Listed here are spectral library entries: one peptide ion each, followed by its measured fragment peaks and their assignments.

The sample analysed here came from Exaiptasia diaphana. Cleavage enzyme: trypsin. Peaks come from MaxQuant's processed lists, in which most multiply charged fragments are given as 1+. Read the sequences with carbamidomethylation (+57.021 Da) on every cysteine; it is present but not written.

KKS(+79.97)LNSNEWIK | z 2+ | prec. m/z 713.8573
110.072; 12.9,
112.051; 4.8,
120.081; 12.7,
126.032; 8.3,
126.055; 7.6,
127.039; 9.6,
129.102; 100.0 = y1-H2O,
130.065; 20.8,
130.086; 39.7 = y1-NH3,
136.062; 9.7,
138.055; 13.9,
143.082; 4.9,
145.097; 3.5,
147.113; 50.1 = y1,
155.082; 8.9,
159.077; 3.5,
159.092; 39.2 = Imm-W,
171.077; 13.7,
173.092; 4.4,
175.119; 9.2,
183.113; 3.6,
186.077; 3.2,
204.086; 4.4,
239.186; 2.5 = b2-H2O,
240.171; 7.3 = b2-NH3,
244.092; 2.6 = internal NE,
257.197; 38.1 = b2,
260.197; 25.3 = y2,
272.175; 3.1,
291.181; 3.6,
297.156; 4.1,
300.121; 3.0,
308.207; 7.0,
329.193; 2.7,
331.125; 3.3 = internal SNE,
445.169; 3.3 = internal NSNE,
446.276; 18.0 = y3,
498.230; 2.5,
521.279; 4.8,
526.763; 3.9,
551.294; 2.6,
627.274; 19.6,
656.855; 3.3,
674.375; 2.6,
776.396; 7.3 = y6,
813.353; 6.9,
857.410; 2.9,
883.463; 20.0 = b8-H3PO4,
890.435; 15.6 = y7,
942.451; 2.8,
981.435; 13.1 = b8,
1003.519; 21.3 = y8,
1024.521; 5.9,
1051.520; 8.0,
1055.519; 3.6,
1069.543; 41.3 = b9-H3PO4,
1072.543; 87.7 = y9-H3PO4,
1090.546; 9.2,
1167.514; 2.6 = b9,
1182.623; 11.9 = b10-H3PO4,
1200.636; 24.8 = y10-H3PO4,
1228.624; 4.5,
1310.711; 6.3,
1328.731; 58.3
P(correct): 99%

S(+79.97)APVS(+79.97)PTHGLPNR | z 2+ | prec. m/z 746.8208
112.051; 2.7,
136.062; 1.2,
175.119; 1.8 = y1,
238.119; 4.7 = b3-H3PO4,
309.192; 1.0,
337.186; 2.0 = b4-H3PO4,
386.215; 11.5 = y3,
406.208; 2.9,
499.301; 1.3 = y4,
556.320; 6.8 = y5,
587.822; 1.1,
618.795; 1.1 = y11-H2O++,
648.324; 1.0,
693.380; 3.0 = y6,
891.479; 11.6 = y8,
911.470; 1.4,
960.502; 9.3 = y9-H3PO4,
1009.449; 5.6 = b10-H3PO4,
1058.469; 1.4,
1058.480; 2.2 = y9,
1059.574; 4.7 = y10-H3PO4,
1156.622; 32.8 = y11-H3PO4,
1157.539; 1.1 = y10,
1227.659; 5.9 = y12-H3PO4,
1254.598; 29.9 = y11,
1278.668; 6.4,
1296.680; 92.4,
1314.692; 5.7,
1325.633; 3.1 = y12,
1376.642; 9.2,
1394.657; 100.0
P(correct): 99%

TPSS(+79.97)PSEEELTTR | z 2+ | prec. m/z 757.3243
104.107; 2.7,
112.051; 3.2,
126.032; 4.6,
136.062; 3.0,
150.032; 1.2,
168.066; 1.8,
171.113; 2.9 = a2,
175.119; 2.7 = y1,
185.164; 1.6,
192.077; 1.6,
199.107; 3.5 = b2,
201.123; 1.4,
216.088; 2.9,
252.063; 5.0,
275.079; 2.1,
286.139; 1.2 = b3,
293.090; 2.6,
311.099; 2.5,
337.151; 4.3,
338.076; 3.2,
352.090; 1.2 = internal PSS(+79.97),
355.161; 5.4 = b4-H3PO4,
377.213; 2.5 = y3,
453.138; 2.9 = b4,
480.783; 1.0,
490.297; 2.5 = y4,
619.345; 1.9 = y5,
666.362; 1.8,
668.309; 1.0,
707.823; 2.1,
717.341; 1.3,
877.426; 2.4 = y7,
964.460; 2.1 = y8,
1003.432; 7.4,
1043.493; 1.6 = y9-H2O,
1061.510; 29.0 = y9,
1075.548; 1.4,
1130.531; 16.2 = y10-H3PO4,
1162.587; 1.4,
1199.551; 6.8,
1217.561; 9.2 = y11-H3PO4,
1228.509; 1.8 = y10,
1315.530; 5.0 = y11,
1379.645; 25.1,
1397.654; 28.5,
1412.593; 19.5 = y12,
1415.665; 11.0,
1495.631; 13.4,
1513.641; 100.0 = parent
P(correct): 99%

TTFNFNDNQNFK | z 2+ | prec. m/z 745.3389
110.072; 23.3,
112.051; 7.2,
112.076; 2.3,
115.087; 2.7,
120.081; 100.0 = Imm-F,
126.032; 11.9,
126.055; 13.9,
127.039; 2.5,
127.087; 2.4,
129.103; 25.3 = y1-H2O,
130.087; 38.2 = y1-NH3,
136.062; 4.0,
136.076; 12.9,
138.055; 18.6,
141.066; 3.5,
143.082; 4.7,
147.077; 2.4,
147.113; 14.4 = y1,
157.097; 10.8,
158.093; 2.5,
159.092; 2.4,
167.082; 4.5,
168.066; 3.5,
169.097; 2.9,
171.076; 9.9,
175.108; 18.8 = a2,
175.119; 7.9,
185.092; 22.8 = b2-H2O,
186.077; 3.6,
195.113; 4.6,
203.103; 16.8 = b2,
204.088; 4.2,
217.097; 12.8,
221.129; 6.9,
226.119; 4.6,
227.104; 3.6,
228.135; 3.6,
230.077; 2.9 = internal ND,
234.124; 9.6 = internal FN-CO,
243.110; 4.3 = internal NQ,
245.092; 2.3,
252.063; 4.9,
260.139; 3.1,
262.119; 23.2 = internal FN,
293.090; 2.4,
294.181; 6.9 = y2,
332.161; 7.1 = b3-H2O,
357.151; 2.4 = internal NQN,
391.198; 4.1 = y3-NH3,
401.183; 3.0,
408.225; 18.4 = y3,
519.256; 9.1 = y4-NH3,
650.325; 16.9 = y5,
700.334; 2.8,
733.295; 3.1,
765.351; 9.2 = y6,
879.398; 29.6 = y7,
880.384; 7.3,
897.733; 2.7,
977.367; 2.9,
1026.463; 23.5 = y8,
1123.479; 3.0 = y9-NH3,
1140.505; 6.1 = y9,
1288.581; 2.6
P(correct): 99%

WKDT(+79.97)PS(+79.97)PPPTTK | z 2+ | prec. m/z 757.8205
104.107; 2.1,
112.050; 2.6,
117.657; 1.0,
126.032; 4.0,
129.102; 4.8 = y1-H2O,
136.062; 1.9,
147.113; 3.1 = y1,
159.092; 2.5 = Imm-W,
168.066; 2.3,
242.149; 2.8,
252.063; 3.1,
275.079; 1.7,
293.090; 3.5,
298.155; 6.5 = b2-NH3,
315.182; 3.8 = b2,
441.215; 3.5,
446.261; 2.6 = y4,
494.220; 5.3,
513.245; 18.1 = b4-H3PO4,
543.310; 3.5 = y5,
566.729; 2.6,
610.298; 2.5 = b5-H3PO4,
611.220; 6.2 = b4,
622.360; 2.3 = y6-H2O,
640.366; 42.5 = y6,
654.309; 2.1,
660.836; 2.2,
661.309; 8.7,
679.320; 5.4,
717.832; 2.2,
720.313; 2.5,
739.817; 2.0,
742.270; 2.7,
748.821; 2.0 = parent-H2O++,
777.297; 23.3 = b6-H3PO4,
787.382; 3.2,
791.409; 2.5,
792.405; 3.1,
806.441; 10.5 = y8-H3PO4,
808.381; 3.6,
881.414; 17.1,
904.417; 11.1 = y8,
905.409; 4.0,
967.910; 3.7,
968.448; 3.7,
987.445; 2.7 = y9-H3PO4,
1102.489; 3.4 = y10-H3PO4,
1200.425; 2.5,
1201.460; 2.3,
1318.678; 13.6,
1336.700; 5.0,
1398.641; 13.3,
1416.657; 100.0,
1497.610; 10.0,
1522.673; 18.4,
1931.847; 6.0
P(correct): 99%